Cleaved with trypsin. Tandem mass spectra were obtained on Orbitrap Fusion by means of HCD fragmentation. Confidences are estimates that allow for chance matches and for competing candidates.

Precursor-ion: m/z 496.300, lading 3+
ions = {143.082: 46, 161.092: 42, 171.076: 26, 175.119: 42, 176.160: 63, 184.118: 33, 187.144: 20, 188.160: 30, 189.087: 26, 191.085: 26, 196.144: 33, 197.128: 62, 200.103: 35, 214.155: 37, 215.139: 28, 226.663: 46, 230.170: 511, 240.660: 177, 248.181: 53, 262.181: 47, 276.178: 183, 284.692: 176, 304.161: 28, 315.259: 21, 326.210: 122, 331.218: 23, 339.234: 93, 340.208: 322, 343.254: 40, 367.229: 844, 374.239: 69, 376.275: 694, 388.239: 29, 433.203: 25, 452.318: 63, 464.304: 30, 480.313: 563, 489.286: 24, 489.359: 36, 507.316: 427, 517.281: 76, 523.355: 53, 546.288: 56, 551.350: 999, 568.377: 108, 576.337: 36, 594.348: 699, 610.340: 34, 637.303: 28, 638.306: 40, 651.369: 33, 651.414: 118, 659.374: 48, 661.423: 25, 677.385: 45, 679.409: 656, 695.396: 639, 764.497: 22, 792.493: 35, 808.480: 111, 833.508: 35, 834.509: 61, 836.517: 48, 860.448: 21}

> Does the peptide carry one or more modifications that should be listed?
Yes, the peptide carries a TMT 6/10/11-plex tag on the N-terminus and a TMT 6/10/11-plex tag on K9.

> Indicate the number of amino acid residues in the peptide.
The peptide has 9 residues.

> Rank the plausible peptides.
1. (+229.16)-HLAQITSMK(+229.16) [very high, 99%]

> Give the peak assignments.
  376.275 y(1)
  507.316 y(2)
  594.348 y(3)
  695.396 y(4)
  808.480 y(5)
  367.229 b(1)
  184.118 b(1)²⁺
  480.313 b(2)
  240.660 b(2)²⁺
  551.350 b(3)
  276.178 b(3)²⁺
  679.409 b(4)
  340.208 b(4)²⁺
  792.493 b(5)
  576.337 y(3)-H2O
  677.385 y(4)-H2O
  388.239 b(5)-NH3²⁺
  339.234 a(1)
  452.318 a(2)
  523.355 a(3)
  651.414 a(4)
  764.497 a(5)
  161.092 internal TS-CO
  171.076 internal TS-H2O
  187.144 internal IT-CO
  189.087 internal TS
  197.128 internal IT-H2O
  200.103 internal AQ
  215.139 internal IT
  230.170 intact tag